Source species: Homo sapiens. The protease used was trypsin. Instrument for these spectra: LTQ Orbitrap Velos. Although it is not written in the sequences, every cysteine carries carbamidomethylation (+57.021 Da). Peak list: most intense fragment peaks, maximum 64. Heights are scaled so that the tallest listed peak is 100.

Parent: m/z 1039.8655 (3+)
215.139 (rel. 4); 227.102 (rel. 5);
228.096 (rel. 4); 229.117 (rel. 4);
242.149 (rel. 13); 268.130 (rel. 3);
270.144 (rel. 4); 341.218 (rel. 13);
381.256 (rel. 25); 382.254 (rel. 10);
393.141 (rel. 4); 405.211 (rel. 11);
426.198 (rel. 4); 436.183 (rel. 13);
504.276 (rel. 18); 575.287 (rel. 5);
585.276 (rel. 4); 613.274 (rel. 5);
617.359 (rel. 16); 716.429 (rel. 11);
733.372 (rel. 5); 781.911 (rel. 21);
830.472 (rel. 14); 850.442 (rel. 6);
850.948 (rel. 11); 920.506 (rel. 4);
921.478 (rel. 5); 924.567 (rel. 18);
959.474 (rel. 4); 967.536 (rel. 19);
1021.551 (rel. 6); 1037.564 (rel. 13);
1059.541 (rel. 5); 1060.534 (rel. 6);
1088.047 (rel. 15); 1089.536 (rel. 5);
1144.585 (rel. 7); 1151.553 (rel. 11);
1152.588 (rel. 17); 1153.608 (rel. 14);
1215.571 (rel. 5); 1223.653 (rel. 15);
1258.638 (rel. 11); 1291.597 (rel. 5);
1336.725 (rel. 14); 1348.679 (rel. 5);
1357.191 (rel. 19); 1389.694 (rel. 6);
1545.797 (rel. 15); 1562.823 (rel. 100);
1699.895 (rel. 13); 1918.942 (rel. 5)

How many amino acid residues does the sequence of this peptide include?
Length: 29 residues.

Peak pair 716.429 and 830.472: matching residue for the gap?
A difference of 114.043 is observed; it matches asparagine (N), residue mass 114.043.

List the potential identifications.
VIQPTSGM[+15.9949]IGSLSMHPELANAHNVIVTER (prob. 0.99)

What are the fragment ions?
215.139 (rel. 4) [none]; 227.102 (rel. 5) [int. PE];
228.096 (rel. 4) [none]; 229.117 (rel. 4) [none];
242.149 (rel. 13) [int. IQ]; 268.130 (rel. 3) [none];
270.144 (rel. 4) [none]; 341.218 (rel. 13) [b3];
381.256 (rel. 25) [none]; 382.254 (rel. 10) [none];
393.141 (rel. 4) [int. TSGM[+15.9949]]; 405.211 (rel. 11) [y3];
426.198 (rel. 4) [none]; 436.183 (rel. 13) [none];
504.276 (rel. 18) [y4]; 575.287 (rel. 5) [none];
585.276 (rel. 4) [none]; 613.274 (rel. 5) [none];
617.359 (rel. 16) [y5]; 716.429 (rel. 11) [y6];
733.372 (rel. 5) [none]; 781.911 (rel. 21) [y14++];
830.472 (rel. 14) [y7]; 850.442 (rel. 6) [y15++];
850.948 (rel. 11) [y15++ iso1]; 920.506 (rel. 4) [none];
921.478 (rel. 5) [none]; 924.567 (rel. 18) [none];
959.474 (rel. 4) [y17++]; 967.536 (rel. 19) [y8];
1021.551 (rel. 6) [y9-NH3]; 1037.564 (rel. 13) [none];
1059.541 (rel. 5) [y19++]; 1060.534 (rel. 6) [none];
1088.047 (rel. 15) [y20++]; 1089.536 (rel. 5) [none];
1144.585 (rel. 7) [b22++]; 1151.553 (rel. 11) [none];
1152.588 (rel. 17) [none]; 1153.608 (rel. 14) [none];
1215.571 (rel. 5) [none]; 1223.653 (rel. 15) [y11];
1258.638 (rel. 11) [none]; 1291.597 (rel. 5) [none];
1336.725 (rel. 14) [y12]; 1348.679 (rel. 5) [b26-NH3++];
1357.191 (rel. 19) [b26++]; 1389.694 (rel. 6) [none];
1545.797 (rel. 15) [y14-NH3]; 1562.823 (rel. 100) [y14];
1699.895 (rel. 13) [y15]; 1918.942 (rel. 5) [none]

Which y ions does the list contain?
y3, y4, y5, y6, y7, y8, y11, y12, y14, y15, y17, y19 and y20.

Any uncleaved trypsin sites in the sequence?
No missed cleavages.